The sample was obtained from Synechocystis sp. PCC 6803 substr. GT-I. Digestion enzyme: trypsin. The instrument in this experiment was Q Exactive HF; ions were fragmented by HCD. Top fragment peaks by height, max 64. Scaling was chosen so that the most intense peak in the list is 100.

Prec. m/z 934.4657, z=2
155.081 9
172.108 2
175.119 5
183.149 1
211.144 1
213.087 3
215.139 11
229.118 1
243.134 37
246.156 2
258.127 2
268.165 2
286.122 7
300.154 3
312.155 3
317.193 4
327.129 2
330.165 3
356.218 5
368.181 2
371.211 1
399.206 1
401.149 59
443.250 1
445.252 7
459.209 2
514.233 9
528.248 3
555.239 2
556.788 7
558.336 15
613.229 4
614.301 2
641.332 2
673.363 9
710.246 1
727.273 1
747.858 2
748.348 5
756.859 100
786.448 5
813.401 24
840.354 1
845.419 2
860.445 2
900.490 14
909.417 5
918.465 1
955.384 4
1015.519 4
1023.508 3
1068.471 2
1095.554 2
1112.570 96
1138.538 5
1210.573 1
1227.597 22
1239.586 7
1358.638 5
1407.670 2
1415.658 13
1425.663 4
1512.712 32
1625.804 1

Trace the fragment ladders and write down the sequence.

The precursor has m/z 934.4657 and charge 2+, which gives a neutral mass of 1866.917 Da.

y series, read from the C-terminus, starting from water plus a proton (19.018):
y1 175.119: +156.101 = R
y2 246.156: +71.037 = A
y3 317.193: +71.037 = A
y4 445.252: +128.059 = Q
y5 558.336: +113.084 = L/I
y6 673.363: +115.027 = D
y7 786.448: +113.085 = L/I
y8 900.490: +114.042 = N
y9 1015.519: +115.029 = D
y10 1112.570: +97.051 = P
y11 1227.597: +115.027 = D
y12 1358.638: +131.041 = M
y13 1415.658: +57.020 = G
y14 1512.712: +97.054 = P
y15 1625.804: +113.092 = L/I
Last y ion to whole peptide (MH+): 242.12 = maybe E + L/I, or K + N, or N + Q; order not shown

b ladder as read from the N-terminus, with a proton (1.007) as the base:
b2 243.134: +242.127 = maybe E + L/I, or K + N; order not shown
b3 356.218: +113.084 = L/I
b 641.332: +285.114 = an open gap

That gives [242.127 Da]LPGMDPDNLDLQAAR; these steps do not settle the rest. Read L as L or I.

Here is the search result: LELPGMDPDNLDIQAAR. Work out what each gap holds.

The gap of 242.127 is LE, calculated 242.127.
The whole peptide comes to 1866.915 Da, against 1866.917 measured.

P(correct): 0.99
Interpreted peaks:
756.859 → y14++
1112.570 → y10
401.149 → PGMD internal
243.134 → b2
1512.712 → y14
813.401 → y15++
1227.597 → y11
558.336 → y5
900.490 → y8
1415.658 → y13
215.139 → a2
155.081 → PG internal
673.363 → y6
286.122 → PGM internal
445.252 → y4
556.788 → y10++
786.448 → y7
356.218 → b3
1358.638 → y12
175.119 → y1
748.348 → y14-NH3++
317.193 → y3
1015.519 → y9
613.229 → PGMDPD internal
213.087 → DP internal
246.156 → y2
641.332 → b6
268.165 → LPG internal
747.858 → y14-H2O++
555.239 → PDNLD internal
614.301 → y11++
327.129 → PDN internal
1210.573 → y11-NH3
1625.804 → y15
183.149 → LP-CO internal
211.144 → LP internal
229.118 → LD internal
399.206 → LPGM internal